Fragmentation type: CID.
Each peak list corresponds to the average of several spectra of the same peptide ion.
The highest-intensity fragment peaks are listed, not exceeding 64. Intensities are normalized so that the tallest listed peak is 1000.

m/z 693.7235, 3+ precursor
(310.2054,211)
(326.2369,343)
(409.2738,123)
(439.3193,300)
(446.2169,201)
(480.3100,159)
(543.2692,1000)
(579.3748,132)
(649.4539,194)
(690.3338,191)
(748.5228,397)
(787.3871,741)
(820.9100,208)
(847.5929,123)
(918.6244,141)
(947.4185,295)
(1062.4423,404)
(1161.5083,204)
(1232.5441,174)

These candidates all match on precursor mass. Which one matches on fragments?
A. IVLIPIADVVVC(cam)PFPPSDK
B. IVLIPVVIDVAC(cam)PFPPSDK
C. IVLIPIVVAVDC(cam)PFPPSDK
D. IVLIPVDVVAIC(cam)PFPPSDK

Option C: IVLIPIVVAVDC(cam)PFPPSDK. Tally of matched b and y ions: 9 for A, 10 for B, 15 for C and 8 for D.

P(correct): 0.99
Fragment matches: int. PIV at 310.2054; b3+ at 326.2369; int. PIVV at 409.2738; b4+ at 439.3193; y4+ at 446.2169; int. PIVVA at 480.3100; y5+ at 543.2692; int. PIVVAV at 579.3748; b6+ at 649.4539; y6+ at 690.3338; b7+ at 748.5228; y7+ at 787.3871; y15++ at 820.9100; b8+ at 847.5929; b9+ at 918.6244; y8+ at 947.4185; y9+ at 1062.4423; y10+ at 1161.5083; y11+ at 1232.5441